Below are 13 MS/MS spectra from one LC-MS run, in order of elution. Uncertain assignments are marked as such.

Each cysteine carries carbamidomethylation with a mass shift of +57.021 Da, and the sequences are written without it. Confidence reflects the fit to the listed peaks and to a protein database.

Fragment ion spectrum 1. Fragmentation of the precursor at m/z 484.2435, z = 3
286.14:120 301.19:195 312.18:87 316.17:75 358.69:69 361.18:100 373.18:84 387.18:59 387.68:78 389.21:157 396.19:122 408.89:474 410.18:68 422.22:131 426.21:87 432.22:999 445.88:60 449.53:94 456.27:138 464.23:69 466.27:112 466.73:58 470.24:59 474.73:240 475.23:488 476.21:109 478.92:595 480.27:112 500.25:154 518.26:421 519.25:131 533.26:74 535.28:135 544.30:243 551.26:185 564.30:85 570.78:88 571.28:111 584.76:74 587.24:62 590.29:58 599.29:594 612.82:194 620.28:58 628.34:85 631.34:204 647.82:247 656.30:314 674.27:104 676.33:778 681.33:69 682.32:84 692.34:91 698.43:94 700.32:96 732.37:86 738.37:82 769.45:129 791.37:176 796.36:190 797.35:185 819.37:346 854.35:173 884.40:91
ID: VGPGGAKDAFETSSK (confidence 99%)
Peak annotations:
422.22  y4
432.22  y13+++
551.26  y5
570.78  y11++
571.28  y11++ M+1
599.29  y12++
647.82  y13++
676.33  y14++
884.40  y8

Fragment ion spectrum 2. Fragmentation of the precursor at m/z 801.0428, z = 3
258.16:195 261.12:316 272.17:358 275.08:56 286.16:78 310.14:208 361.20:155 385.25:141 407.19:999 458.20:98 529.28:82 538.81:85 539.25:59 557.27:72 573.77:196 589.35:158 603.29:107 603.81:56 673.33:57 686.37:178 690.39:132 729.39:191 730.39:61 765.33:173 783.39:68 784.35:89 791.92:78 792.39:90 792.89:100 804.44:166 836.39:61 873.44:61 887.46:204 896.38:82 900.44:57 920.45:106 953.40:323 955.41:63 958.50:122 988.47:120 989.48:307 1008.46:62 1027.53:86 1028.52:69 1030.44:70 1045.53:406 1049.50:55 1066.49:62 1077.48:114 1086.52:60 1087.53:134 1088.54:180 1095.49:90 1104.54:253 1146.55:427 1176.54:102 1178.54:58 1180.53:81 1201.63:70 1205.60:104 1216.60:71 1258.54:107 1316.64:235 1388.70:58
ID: TQKWEYDGSTTN(deam)GQNTGFIPR (confidence 95%)
Peak annotations:
272.17  y2
385.25  y3
589.35  y5
603.29  y11++
673.33  b5
690.39  y6
804.44  y7
836.39  b6
1008.46  b8
1077.48  b9-H2O
1086.52  y19++
1087.53  y10-NH3
1088.54  y10-NH3 M+1
1095.49  b9
1104.54  y10
1205.60  y11

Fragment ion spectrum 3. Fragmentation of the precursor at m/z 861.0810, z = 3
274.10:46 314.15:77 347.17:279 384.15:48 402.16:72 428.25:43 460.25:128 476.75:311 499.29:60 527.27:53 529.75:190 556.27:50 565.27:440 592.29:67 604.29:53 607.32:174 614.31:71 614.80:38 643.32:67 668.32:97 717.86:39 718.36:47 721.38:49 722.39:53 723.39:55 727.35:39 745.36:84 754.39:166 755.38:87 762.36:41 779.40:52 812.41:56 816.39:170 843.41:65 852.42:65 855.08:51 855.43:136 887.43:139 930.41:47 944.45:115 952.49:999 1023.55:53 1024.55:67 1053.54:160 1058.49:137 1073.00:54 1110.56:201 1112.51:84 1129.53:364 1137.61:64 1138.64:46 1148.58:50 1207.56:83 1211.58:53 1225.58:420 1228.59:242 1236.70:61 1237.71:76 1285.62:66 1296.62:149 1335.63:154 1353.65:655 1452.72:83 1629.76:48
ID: GKNN(deam)SLAAAADDVGSPWAIGASEGGHK (confidence 15%); GKN(deam)NSLAAAADDVGSPWAIGASEGGHK (confidence 15%)
Peak annotations (top candidate):
527.27  y5
556.27  b12-H2O++
565.27  b12++
614.80  b13++
643.32  b14++
668.32  y14-H2O++
717.86  y15-H2O++
718.36  y15-NH3++
855.08  p-H2O+++
855.43  y9
1112.51  b12-NH3
1129.53  b12
1211.58  b13-NH3
1228.59  b13
1285.62  b14
1296.62  y13
1335.63  y14-H2O
1353.65  y14
1452.72  y15

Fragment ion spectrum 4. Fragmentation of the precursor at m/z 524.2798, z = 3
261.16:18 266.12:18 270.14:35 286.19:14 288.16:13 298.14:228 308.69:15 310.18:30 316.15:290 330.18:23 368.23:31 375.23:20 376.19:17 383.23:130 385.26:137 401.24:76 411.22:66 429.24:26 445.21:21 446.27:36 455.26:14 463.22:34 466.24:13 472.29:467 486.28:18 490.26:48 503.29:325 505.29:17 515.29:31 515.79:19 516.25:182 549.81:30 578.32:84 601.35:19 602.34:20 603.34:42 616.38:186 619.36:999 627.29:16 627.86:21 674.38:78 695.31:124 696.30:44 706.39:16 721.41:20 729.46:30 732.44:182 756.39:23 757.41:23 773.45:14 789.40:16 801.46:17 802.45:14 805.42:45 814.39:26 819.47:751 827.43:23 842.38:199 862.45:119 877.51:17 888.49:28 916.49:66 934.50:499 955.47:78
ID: HQVTGGDFLLGSLAR (confidence 99%)
Peak annotations:
266.12  b2
308.69  y6++
446.27  y4
466.24  b4
503.29  y5
515.79  y10-H2O++
616.38  y6
695.31  b7
729.46  y7
814.39  a8
842.38  b8
955.47  b9

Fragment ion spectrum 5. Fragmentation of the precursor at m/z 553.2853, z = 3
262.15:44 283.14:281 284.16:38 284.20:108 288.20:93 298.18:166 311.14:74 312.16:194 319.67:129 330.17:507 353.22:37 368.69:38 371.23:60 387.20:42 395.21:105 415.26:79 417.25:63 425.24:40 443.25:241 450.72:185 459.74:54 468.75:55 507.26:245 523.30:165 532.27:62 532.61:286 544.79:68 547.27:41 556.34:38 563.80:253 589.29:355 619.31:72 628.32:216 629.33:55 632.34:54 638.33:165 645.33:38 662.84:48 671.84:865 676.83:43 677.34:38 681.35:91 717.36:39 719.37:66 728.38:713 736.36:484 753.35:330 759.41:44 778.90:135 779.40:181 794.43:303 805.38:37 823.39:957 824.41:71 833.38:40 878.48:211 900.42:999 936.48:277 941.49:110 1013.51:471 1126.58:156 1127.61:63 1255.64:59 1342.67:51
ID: TTLSELIFDDKYGR (confidence 99%)
Peak annotations:
262.15  y4++
298.18  b3-H2O
312.16  LSE-H2O internal
319.67  y5++
330.17  LSE internal
395.21  y3
443.25  LSEL internal
450.72  y7++
507.26  y8++
523.30  y4
563.80  y9++
619.31  y10-H2O++
628.32  y10++
638.33  y5
662.84  y11-H2O++
671.84  y11++
719.37  y12-H2O++
728.38  y12++
753.35  y6
778.90  y13++
779.40  y13++ M+1
900.42  y7
1013.51  y8
1126.58  y9
1255.64  y10
1342.67  y11

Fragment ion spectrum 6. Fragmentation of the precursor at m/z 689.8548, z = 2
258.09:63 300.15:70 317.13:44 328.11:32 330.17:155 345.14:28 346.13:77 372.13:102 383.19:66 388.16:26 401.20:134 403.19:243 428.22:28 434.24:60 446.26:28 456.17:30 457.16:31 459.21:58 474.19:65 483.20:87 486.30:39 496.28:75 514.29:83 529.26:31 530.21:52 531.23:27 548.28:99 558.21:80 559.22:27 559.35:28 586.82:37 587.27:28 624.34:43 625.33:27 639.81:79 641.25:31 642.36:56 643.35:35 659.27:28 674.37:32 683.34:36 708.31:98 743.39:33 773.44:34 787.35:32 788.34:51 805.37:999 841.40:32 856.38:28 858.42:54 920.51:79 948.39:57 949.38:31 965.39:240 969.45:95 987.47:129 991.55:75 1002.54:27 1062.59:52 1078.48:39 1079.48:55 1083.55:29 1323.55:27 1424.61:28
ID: GMQAAFVDIGLEK (confidence 90%)
Peak annotations:
317.13  b3
388.16  b4
446.26  y4
459.21  b5
496.28  y9++
559.35  y5
586.82  y11-H2O++
674.37  y6
773.44  y7
920.51  y8
991.55  y9
1062.59  y10

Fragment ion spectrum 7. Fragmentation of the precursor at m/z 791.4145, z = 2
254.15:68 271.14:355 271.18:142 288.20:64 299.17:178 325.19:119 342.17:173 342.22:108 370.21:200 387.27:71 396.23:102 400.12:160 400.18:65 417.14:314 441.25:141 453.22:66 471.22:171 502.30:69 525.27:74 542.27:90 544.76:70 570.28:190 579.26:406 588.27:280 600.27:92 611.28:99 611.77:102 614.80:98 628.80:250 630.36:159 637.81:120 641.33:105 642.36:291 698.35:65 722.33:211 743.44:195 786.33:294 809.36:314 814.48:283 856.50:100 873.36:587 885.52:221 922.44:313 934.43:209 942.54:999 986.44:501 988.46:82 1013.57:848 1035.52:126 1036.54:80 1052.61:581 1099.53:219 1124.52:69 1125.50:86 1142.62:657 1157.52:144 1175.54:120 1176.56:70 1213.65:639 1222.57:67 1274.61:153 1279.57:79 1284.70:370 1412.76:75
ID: WDDLPVTIPTATRP (confidence 65%)
Peak annotations:
417.14  b3
642.36  y6
856.50  y8
1052.61  y10

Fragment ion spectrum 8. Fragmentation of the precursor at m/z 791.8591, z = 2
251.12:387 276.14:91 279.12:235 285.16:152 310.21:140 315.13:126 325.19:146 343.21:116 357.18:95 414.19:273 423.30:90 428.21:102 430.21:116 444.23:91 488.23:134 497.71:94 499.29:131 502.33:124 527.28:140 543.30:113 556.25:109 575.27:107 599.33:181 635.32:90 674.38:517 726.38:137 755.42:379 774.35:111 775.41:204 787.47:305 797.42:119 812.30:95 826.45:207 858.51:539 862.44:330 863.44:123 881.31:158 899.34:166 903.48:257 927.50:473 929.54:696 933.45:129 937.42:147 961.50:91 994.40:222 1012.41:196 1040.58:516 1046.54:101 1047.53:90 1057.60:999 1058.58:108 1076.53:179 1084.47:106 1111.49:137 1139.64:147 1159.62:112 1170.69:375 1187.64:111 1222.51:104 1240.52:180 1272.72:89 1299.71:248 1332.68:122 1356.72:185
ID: MFMDTDASLVEINP (confidence 85%)
Peak annotations:
251.12  a2
279.12  b2
325.19  y3-H2O
812.30  b7
881.31  b8-H2O
899.34  b8
994.40  b9-H2O
1012.41  b9
1111.49  b10
1222.51  b11-H2O
1240.52  b11

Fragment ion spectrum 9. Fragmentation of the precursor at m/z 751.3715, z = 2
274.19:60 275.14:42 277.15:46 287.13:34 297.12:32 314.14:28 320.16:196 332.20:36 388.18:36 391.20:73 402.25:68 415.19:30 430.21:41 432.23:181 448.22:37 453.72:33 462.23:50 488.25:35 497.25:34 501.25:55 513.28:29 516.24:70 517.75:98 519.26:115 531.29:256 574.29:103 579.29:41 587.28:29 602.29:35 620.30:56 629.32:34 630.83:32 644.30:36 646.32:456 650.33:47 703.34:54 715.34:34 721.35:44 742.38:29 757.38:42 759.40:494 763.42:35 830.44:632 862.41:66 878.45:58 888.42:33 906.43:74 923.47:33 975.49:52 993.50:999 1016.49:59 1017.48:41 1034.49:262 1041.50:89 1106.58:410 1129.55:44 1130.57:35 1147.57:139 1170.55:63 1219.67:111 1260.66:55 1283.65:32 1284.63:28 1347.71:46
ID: FALEYDLAFPGMK (confidence 90%)
Peak annotations:
332.20  b3
432.23  y4
579.29  y5
650.33  y6
742.38  p-H2O++
763.42  y7
878.45  y8
1041.50  y9
1170.55  y10
1283.65  y11

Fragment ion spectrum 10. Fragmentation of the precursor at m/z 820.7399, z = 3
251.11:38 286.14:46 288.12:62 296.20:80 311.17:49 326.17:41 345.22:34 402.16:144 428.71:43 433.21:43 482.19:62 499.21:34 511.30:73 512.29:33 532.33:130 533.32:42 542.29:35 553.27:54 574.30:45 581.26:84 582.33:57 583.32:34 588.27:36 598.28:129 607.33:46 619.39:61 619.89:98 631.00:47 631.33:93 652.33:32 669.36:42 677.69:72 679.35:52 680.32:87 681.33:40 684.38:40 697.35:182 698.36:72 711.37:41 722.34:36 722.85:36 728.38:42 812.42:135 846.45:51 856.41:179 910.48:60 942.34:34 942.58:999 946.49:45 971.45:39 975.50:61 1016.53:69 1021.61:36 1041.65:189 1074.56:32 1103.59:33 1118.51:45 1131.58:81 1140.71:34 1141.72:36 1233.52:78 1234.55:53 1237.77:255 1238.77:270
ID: VADFVVLSANPLDFDPANGGDPTK picked at isotope +1 (confidence 90%)
Peak annotations:
286.14  b3
345.22  y3
428.71  y9++
433.21  b4
722.34  y14++
722.85  y14++ M+1
856.41  y9
971.45  y10
1016.53  b10
1118.51  y11
1233.52  y12

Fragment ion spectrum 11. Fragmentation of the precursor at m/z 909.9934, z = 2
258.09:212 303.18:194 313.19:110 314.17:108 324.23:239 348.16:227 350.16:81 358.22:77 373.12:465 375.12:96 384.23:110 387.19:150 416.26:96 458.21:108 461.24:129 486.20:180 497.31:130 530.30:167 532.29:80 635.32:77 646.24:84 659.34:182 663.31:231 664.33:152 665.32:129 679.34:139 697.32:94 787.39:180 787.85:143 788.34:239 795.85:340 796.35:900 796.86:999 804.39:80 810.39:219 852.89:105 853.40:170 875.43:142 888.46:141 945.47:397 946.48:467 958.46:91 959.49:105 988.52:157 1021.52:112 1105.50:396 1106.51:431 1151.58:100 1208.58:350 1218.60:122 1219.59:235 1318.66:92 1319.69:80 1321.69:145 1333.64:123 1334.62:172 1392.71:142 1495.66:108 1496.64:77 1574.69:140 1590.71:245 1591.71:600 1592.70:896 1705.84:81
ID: AGIALALGYLADVTQDAR picked at isotope +1 (confidence 90%)
Peak annotations:
313.19  b4
497.31  b6
804.39  y7
875.43  y8
988.52  y9
1151.58  y10
1208.58  y11
1321.69  y12
1392.71  y13

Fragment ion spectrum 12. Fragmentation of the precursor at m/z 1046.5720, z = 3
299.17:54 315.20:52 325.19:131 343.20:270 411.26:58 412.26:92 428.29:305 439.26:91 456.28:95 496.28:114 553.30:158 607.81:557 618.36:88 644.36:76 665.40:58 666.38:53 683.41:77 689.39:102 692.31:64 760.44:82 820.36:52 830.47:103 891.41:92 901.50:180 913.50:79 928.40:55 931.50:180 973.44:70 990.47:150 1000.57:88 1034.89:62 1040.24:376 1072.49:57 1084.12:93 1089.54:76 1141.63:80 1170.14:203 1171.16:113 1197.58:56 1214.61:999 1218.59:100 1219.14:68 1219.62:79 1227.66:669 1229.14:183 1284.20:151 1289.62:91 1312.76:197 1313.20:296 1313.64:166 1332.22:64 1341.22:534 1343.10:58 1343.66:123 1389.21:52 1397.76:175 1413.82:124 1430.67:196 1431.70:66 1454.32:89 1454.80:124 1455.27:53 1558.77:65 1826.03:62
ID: QTLLGGIN(deam)GDLLDGELLGKDLVASVSEPLAK picked at isotope +1 (confidence 90%)
Peak annotations:
315.20  a3
325.19  b3-H2O
343.20  b3
411.26  y4-NH3
428.29  y4
439.26  b4-NH3
456.28  b4
496.28  b5-NH3
553.30  b6-NH3
644.36  y6
665.40  b7-H2O
666.38  b7-NH3
683.41  b7
830.47  y8
901.50  y9
1000.57  y10
1040.24  p-H2O+++
1084.12  y21++
1141.63  y22++
1170.14  y23++
1219.14  y24-NH3++
1227.66  y24++
1284.20  y25++
1332.22  y27-H2O++
1341.22  y27++
1397.76  y28++
1413.82  y14
1454.32  y29++
1826.03  y18

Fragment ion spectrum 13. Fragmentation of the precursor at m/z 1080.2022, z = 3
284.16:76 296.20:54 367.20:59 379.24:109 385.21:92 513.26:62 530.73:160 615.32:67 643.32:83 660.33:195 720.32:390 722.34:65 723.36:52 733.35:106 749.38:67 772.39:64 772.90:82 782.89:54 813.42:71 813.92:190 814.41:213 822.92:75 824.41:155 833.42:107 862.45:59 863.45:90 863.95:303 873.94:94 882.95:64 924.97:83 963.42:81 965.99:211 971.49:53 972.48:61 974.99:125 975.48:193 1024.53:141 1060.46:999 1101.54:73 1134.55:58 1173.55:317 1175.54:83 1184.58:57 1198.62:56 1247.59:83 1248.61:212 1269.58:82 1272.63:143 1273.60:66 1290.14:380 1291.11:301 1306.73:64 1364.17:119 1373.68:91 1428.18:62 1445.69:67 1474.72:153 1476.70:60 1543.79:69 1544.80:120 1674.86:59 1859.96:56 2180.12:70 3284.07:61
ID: IGVDQFPDVEFPVVTVTTVLPGADPESMEK plus a sodium ion in place of a proton (+21.982 Da), site not determined (confidence 40%)
Peak annotations:
296.20  PVV internal
367.20  b4-H2O
385.21  b4
513.26  b5
530.73  y10++
643.32  b6-NH3
660.33  b6
720.32  y6
963.42  y9
971.49  b9
972.48  b9 M+1
1060.46  y10
1134.55  y21++
1173.55  y11
1269.58  b11
1272.63  y12
1290.14  y24++
1373.68  y13
1474.72  y14
1476.70  y27-NH3++
1674.86  y16

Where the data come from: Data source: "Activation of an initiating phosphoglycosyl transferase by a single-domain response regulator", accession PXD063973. Derived from Myxococcus xanthus DK 1622. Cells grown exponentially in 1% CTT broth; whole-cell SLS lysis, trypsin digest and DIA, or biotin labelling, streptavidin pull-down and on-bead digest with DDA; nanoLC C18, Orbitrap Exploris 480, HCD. Sample details: strain: DK1622 background; material: cells. Digestion protease: trypsin. Instrument used: Orbitrap Exploris 480. Fragmentation used: HCD.